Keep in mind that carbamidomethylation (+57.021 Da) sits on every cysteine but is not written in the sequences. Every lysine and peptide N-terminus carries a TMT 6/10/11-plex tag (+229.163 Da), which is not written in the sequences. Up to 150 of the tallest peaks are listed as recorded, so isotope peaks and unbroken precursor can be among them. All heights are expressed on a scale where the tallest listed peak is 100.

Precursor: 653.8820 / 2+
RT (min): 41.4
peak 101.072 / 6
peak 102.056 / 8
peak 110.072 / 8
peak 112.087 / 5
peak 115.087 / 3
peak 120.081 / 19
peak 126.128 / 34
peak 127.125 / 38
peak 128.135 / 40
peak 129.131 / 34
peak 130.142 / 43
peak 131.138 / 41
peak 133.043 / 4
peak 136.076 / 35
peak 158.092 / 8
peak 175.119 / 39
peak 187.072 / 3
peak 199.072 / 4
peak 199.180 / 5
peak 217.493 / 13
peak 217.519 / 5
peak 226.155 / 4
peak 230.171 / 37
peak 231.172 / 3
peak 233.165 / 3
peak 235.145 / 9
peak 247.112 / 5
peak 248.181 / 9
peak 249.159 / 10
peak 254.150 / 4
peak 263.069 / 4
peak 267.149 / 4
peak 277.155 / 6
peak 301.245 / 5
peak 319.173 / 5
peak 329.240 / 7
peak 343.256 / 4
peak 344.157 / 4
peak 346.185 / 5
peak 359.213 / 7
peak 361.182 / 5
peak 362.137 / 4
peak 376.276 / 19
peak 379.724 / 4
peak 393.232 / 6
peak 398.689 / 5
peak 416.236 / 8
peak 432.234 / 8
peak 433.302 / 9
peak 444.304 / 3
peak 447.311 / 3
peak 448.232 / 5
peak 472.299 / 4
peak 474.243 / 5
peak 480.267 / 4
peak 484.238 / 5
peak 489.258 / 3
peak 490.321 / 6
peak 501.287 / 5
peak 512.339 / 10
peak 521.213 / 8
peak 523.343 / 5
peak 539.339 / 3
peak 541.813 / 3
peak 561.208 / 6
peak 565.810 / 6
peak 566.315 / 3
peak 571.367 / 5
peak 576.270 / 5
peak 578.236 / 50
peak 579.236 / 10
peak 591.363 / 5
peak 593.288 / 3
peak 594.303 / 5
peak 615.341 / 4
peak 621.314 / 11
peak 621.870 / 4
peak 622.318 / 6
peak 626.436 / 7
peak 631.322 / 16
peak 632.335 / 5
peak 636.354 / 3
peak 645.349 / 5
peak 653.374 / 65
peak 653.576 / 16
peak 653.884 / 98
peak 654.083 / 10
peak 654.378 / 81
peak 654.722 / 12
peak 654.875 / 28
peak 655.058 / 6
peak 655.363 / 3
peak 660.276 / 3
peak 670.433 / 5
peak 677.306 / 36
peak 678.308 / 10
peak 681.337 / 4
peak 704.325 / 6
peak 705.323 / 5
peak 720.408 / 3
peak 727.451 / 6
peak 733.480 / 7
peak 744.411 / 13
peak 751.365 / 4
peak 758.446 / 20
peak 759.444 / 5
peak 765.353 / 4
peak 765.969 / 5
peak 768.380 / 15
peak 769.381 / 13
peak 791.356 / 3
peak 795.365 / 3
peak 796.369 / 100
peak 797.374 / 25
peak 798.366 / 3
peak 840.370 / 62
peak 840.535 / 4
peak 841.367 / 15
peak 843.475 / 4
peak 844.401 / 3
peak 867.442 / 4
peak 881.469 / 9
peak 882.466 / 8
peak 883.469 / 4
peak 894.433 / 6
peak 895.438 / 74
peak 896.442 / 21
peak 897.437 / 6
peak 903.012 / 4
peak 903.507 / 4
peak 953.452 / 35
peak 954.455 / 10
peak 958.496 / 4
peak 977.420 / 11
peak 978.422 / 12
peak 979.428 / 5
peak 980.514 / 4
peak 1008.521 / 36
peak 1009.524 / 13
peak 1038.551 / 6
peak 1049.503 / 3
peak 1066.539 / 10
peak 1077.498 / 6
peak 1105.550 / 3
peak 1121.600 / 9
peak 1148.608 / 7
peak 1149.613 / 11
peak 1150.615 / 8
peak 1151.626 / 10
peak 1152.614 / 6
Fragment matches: 175.12 = y1; 319.17 = y5(2+); 359.21 = b1; 472.30 = b2; 571.37 = b3; 670.43 = b4; 727.45 = b5; 840.54 = b6; 158.09 = y1-NH3; 444.30 = a2; 653.88 = precursor(2+); 102.06 = immonium E; 112.09 = immonium R-NH3; 136.08 = immonium Y; 230.17 = whole tag; 126.13 = tag reporter; 127.13 = tag reporter; 128.14 = tag reporter; 129.13 = tag reporter; 130.14 = tag reporter; 131.14 = tag reporter; 231.17 = whole tag 13C
Top hit: ELVVGIYER
Match probability: 0.90
PTMs: only the fixed ones
Formula: C57[13C]4H100N13[15N]O17
Error: -0.1 ppm
Protein's organism: Rattus norvegicus
Neutral mass: 1305.749 Da
Apparently also in the isolation window: GECQSEGVLFFQGNR, charge 3, m/z 652.99; its peaks: 346.19 = y3; 416.24 = b2; 474.24 = y4; 576.27 = b3; 621.31 = y5; 704.33 = b4; 768.38 = y6; 791.36 = b5; 881.47 = y7; 977.42 = b7

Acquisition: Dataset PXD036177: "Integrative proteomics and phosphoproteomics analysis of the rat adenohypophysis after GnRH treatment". Taxonomy: Rattus norvegicus. The sample: material: adenohypophysis; multiplexed conditions: negative control and GnRH (gonadorelin) treated. Proteins were cut into peptides with trypsin. Spectra from Q Exactive HF, fragmentation method HCD.